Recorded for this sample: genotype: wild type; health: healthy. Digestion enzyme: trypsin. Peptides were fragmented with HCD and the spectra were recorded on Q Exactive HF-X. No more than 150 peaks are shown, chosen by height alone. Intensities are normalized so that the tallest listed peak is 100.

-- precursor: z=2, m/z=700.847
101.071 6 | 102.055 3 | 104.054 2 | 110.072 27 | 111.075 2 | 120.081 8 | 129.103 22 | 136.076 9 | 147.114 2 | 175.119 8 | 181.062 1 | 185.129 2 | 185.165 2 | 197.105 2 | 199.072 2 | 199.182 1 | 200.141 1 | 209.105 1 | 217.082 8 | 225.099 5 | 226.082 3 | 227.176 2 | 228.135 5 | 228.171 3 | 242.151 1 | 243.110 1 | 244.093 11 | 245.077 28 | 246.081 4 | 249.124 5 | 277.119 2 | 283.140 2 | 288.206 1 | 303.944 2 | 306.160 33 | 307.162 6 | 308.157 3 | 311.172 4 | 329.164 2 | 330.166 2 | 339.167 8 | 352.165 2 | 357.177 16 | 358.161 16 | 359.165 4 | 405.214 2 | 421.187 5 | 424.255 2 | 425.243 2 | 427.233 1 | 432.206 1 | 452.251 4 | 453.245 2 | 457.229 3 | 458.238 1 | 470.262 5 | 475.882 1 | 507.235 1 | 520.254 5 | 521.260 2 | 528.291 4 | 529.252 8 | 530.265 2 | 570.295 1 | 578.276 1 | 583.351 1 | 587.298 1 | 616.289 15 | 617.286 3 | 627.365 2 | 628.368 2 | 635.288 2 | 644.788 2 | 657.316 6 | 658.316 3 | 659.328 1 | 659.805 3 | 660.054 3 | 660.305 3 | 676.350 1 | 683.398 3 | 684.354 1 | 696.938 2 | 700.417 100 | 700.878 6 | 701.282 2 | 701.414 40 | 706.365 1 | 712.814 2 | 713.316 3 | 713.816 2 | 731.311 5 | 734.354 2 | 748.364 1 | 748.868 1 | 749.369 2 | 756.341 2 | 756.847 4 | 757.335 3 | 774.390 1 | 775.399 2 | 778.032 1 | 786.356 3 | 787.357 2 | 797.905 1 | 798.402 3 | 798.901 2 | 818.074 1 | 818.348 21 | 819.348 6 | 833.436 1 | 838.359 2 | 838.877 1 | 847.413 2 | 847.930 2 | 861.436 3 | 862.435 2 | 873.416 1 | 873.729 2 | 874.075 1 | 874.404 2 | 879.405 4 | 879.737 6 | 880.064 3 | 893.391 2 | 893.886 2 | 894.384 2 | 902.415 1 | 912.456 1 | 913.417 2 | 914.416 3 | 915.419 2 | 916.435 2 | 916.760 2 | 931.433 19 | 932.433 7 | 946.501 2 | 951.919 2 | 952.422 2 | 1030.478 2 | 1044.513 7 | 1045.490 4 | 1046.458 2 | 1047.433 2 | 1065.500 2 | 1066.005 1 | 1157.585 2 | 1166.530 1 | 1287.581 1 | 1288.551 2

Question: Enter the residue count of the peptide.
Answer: It contains 12 residues.

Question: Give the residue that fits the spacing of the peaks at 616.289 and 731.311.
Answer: Gap: 115.022 | Match: aspartate (D) | Residue mass: 115.027

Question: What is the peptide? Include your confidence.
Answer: {"ENLLLSDSPPC[Carbamidomethyl]R": "99%"}

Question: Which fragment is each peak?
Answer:
- y7, 818.348
- y8, 931.433
- b3, 357.177
- y5, 616.289
- b2, 244.093
- y4, 529.252
- y1, 175.119
- b3-H2O, 339.167
- y9, 1044.513
- y8 M+1, 932.433
- y7 M+1, 819.348
- y6, 731.311
- b4, 470.262
- b4-H2O, 452.251
- b2-H2O, 226.082
- y5 M+1, 617.286
- a1, 102.055
- y8-H2O, 913.417
- y3, 432.206
- y10-H2O^2, 570.295
- b5, 583.351
Likely interfering peptide: DELVKFEPGQSHAGVVQYSHNQMQEHVDMR, charge 5, m/z 699.93; its peaks: b2 245.077, y2 306.160, b3 358.161, y3 421.187, b4 457.229, y4 520.254, y5 657.316, y6 786.356, b7 861.436, y7 914.416